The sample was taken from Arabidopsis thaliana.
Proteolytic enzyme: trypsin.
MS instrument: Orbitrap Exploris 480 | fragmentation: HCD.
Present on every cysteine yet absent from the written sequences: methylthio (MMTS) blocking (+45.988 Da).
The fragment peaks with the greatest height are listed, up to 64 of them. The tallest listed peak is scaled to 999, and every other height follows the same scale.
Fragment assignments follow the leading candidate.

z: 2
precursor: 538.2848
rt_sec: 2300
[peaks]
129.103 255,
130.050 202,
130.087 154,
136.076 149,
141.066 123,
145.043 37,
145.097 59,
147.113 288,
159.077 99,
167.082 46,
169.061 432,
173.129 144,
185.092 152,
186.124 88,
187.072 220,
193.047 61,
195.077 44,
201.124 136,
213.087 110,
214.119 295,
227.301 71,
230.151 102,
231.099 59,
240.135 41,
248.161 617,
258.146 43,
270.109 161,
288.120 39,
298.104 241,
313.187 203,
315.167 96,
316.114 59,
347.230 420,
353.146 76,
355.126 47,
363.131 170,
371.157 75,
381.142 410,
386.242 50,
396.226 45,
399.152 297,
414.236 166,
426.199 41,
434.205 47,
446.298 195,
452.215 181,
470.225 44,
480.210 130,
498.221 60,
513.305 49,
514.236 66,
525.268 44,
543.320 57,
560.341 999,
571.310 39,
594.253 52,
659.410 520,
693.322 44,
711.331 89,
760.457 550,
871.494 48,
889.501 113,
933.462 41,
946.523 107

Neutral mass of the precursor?
Multiplying (m/z − 1.00728) by 2 gives a neutral mass of 1074.555 Da.

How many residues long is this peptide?
Residues: 10.

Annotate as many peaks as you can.
147.113 = y1 +K; 248.161 = y2 +T; 347.230 = y3 +V; 446.298 = y4 +V; 560.341 = y5 +N; 659.410 = y6 +V; 760.457 = y7 +T; 889.501 = y8 +E; 946.523 = y9 +G; 187.072 = b2 +EG; 316.114 = b3 +E; 129.103 = y1-H2O; 130.087 = y1-NH3; 230.151 = y2-H2O; 543.320 = y5-NH3; 871.494 = y8-H2O; 169.061 = b2-H2O; 298.104 = b3-H2O; 399.152 = b4-H2O; 498.221 = b5-H2O; 711.331 = b7-H2O; 159.077 = a2; 288.120 = a3; 173.129 = int. TV-CO; 186.124 = int. VN-CO; 201.124 = int. TV; 213.087 = int. ET-H2O; 214.119 = int. VN; 231.099 = int. ET; 313.187 = int. VNV; 315.167 = int. TVN; 414.236 = int. TVNV

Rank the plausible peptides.
EGETVNVVTK, 0.99